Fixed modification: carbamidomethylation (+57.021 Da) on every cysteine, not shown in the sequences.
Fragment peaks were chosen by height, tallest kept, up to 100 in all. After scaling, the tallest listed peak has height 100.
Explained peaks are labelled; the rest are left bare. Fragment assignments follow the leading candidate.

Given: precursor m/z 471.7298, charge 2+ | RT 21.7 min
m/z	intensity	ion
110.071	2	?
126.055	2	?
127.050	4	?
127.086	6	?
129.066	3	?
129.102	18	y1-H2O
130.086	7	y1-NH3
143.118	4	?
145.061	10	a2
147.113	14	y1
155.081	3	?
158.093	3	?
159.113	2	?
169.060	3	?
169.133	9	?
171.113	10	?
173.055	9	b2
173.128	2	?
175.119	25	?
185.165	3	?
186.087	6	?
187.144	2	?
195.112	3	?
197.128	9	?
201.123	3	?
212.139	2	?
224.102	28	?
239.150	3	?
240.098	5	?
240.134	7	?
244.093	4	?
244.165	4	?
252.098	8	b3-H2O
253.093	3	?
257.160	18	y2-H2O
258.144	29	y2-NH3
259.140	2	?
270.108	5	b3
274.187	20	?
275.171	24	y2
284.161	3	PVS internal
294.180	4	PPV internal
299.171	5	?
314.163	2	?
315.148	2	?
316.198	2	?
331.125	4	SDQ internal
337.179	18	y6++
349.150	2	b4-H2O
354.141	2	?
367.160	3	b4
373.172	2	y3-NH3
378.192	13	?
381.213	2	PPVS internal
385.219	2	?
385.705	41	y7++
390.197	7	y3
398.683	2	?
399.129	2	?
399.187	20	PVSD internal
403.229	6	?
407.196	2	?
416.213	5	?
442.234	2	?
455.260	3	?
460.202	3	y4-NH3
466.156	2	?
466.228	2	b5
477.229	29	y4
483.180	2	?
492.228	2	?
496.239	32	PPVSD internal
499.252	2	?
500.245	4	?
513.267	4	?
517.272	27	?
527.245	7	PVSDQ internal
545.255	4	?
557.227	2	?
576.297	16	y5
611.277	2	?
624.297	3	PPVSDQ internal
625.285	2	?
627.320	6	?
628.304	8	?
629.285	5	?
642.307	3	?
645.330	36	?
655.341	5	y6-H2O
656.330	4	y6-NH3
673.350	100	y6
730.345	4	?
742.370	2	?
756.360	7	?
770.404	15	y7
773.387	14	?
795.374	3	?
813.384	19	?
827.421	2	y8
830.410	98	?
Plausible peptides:
- N(deam)GPPVSDQK - very high, 99%
PTMs: deamidation on N1 | Calculated monoisotopic mass: 941.4454 Da | Share of listed intensity explained: 49% | Bond coverage: 8 of 8 | Protein's organism: Homo sapiens | Neutral mass: 941.445 Da | Order not fixed by the main ion series: none

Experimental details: The material is from Homo sapiens. Sample conditions: clinical group: histologically normal; time: adult; material: CD8+ T cells; extract: SDS-PAGE gel protein fractionation; method: gel fractionation, LTQ Orbitrap Elite; fraction: 07. Digestion of the proteins employed trypsin. Precursors were fragmented using HCD.